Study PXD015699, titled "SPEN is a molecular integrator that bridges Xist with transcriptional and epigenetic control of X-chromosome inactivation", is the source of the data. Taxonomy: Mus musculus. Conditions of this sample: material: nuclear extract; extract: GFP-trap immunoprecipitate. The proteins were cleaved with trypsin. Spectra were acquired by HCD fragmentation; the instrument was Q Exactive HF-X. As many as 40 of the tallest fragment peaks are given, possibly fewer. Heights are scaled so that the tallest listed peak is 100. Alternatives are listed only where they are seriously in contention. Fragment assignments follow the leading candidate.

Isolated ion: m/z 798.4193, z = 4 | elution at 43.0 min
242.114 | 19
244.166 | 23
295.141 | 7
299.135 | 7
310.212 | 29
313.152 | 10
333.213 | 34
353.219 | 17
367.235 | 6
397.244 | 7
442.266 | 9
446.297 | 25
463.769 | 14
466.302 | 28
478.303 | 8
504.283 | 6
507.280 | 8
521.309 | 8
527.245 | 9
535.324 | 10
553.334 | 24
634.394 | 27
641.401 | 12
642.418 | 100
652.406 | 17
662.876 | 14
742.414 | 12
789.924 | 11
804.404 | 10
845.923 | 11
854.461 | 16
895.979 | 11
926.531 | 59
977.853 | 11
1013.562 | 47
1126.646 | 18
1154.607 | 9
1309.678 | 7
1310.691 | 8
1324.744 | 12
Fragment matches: 244.17: y2, 641.40: y6, 926.53: y9, 463.77: y9 2+, 1013.56: y10, 507.28: y10 2+, 1126.65: y11, 1324.74: y13, 662.88: y13 2+, 895.98: y18 2+, 977.85: y30 3+, 242.11: b3-H2O, 295.14: int PSQ-H2O, 299.14: int PSN, 313.15: int PSQ, 527.25: int PSQVN[Deamidated]
Candidate: ASTPSQVN[Deamidated]GITGAKSPAPSNPTLSPSTPAKTPK
ID confidence: moderate
Alternatives: ASTPSQ[Deamidated]VNGITGAKSPAPSNPTLSPSTPAKTPK (very low)
Same sequence; the site is what is uncertain.
Source protein: Myb-binding protein 1A (Mybbp1a, Q7TPV4); Protein positions: 1230-1262